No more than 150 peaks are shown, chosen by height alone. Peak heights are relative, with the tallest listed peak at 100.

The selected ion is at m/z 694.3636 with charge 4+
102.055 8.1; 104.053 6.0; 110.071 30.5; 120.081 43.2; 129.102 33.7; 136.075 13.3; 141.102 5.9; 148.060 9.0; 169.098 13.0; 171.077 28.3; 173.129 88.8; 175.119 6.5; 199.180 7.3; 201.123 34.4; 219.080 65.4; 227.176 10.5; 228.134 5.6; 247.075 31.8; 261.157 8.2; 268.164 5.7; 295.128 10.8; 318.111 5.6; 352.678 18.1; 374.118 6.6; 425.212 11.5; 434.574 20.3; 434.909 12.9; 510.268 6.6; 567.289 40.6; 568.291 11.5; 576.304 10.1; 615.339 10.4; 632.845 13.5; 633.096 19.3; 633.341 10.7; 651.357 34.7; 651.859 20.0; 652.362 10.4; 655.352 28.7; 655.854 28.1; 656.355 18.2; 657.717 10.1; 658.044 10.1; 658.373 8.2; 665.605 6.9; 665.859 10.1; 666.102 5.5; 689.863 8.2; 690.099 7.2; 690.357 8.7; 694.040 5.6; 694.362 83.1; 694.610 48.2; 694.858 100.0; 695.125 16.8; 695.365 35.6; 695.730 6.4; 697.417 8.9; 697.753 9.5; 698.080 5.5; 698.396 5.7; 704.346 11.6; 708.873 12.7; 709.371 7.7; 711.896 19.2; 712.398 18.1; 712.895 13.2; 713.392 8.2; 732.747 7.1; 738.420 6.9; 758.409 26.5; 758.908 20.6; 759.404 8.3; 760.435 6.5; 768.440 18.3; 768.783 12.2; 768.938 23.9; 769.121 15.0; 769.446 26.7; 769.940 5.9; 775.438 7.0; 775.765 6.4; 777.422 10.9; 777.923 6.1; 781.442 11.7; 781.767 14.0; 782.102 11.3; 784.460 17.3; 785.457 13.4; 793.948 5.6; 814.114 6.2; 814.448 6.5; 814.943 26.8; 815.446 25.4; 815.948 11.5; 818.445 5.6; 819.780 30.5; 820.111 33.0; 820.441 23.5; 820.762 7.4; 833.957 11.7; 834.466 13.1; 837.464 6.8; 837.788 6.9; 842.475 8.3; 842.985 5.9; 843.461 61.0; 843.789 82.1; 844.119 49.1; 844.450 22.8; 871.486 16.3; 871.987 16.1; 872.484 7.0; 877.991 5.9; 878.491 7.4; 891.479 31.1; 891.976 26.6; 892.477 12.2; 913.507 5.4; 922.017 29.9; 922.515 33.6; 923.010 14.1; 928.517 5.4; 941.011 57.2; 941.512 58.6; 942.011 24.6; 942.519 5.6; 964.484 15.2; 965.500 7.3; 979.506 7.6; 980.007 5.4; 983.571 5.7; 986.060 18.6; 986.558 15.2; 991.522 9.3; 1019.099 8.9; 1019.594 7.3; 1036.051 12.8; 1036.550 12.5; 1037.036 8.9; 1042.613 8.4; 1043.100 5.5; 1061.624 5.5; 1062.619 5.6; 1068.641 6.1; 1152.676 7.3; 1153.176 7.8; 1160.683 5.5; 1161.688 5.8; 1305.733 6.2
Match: DMADEELKTLIVDGRTGILHGFTSR
Estimated confidence: 0.99
Mass error: +6.6 ppm; Cleavages seen: 18 of 24; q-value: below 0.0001; Protein: DNA topoisomerase (Amuc_0898, B2UQJ6); Position in protein: 669-693; Precursor neutral mass: 2773.425 Da; Stretches of unproven order: G14-I18, F22-S24
Fragment assignments:
175.119 → y1
510.268 → y4
567.289 → y5
704.346 → y6
352.678 → y6(2+)
651.357 → y12(2+)
434.574 → y12(3+)
708.873 → y13(2+)
758.409 → y14(2+)
814.943 → y15(2+)
871.486 → y16(2+)
922.017 → y17(2+)
986.060 → y18(2+)
657.717 → y18(3+)
1042.613 → y19(2+)
738.420 → y20(3+)
781.442 → y21(3+)
819.780 → y22(3+)
843.461 → y23(3+)
632.845 → y23(4+)
665.605 → y24(4+)
247.075 → b2
318.111 → b3
979.506 → b18(2+)
1036.051 → b19(2+)
913.507 → y8-17
219.080 → a2
689.863 → precursor-18(4+)
690.099 → precursor-17(4+)
694.362 → precursor(4+)
199.180 → internal LI-28
227.176 → internal LI
374.118 → internal DEE
102.055 → imm. E
104.053 → imm. M
110.071 → imm. H
120.081 → imm. F
434.909 → y12(3+) isotope
568.291 → y5 isotope
633.096 → y23(4+) isotope
633.341 → y23(4+) 2nd isotope
651.859 → y12(2+) isotope
652.362 → y12(2+) 2nd isotope
665.859 → y24(4+) isotope
694.610 → precursor(4+) isotope
694.858 → precursor(4+) 2nd isotope
709.371 → y13(2+) isotope
758.908 → y14(2+) isotope
759.404 → y14(2+) 2nd isotope
815.446 → y15(2+) isotope
815.948 → y15(2+) 2nd isotope
820.111 → y22(3+) isotope
820.441 → y22(3+) 2nd isotope
843.789 → y23(3+) isotope
844.119 → y23(3+) 2nd isotope
844.450 → y23(3+) 3rd isotope
871.987 → y16(2+) isotope
872.484 → y16(2+) 2nd isotope
922.515 → y17(2+) isotope
923.010 → y17(2+) 2nd isotope
980.007 → b18(2+) isotope
986.558 → y18(2+) isotope
1036.550 → b19(2+) isotope

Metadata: In terms of species, the sample is from Akkermansia muciniphila ATCC BAA-835. The sample: strain: MucT (ATCC BAA-835); material: cells; medium: basal medium; treatment: vehicle control; time: 12 h. Digestion: trypsin. Acquisition: HCD on Orbitrap Exploris 480.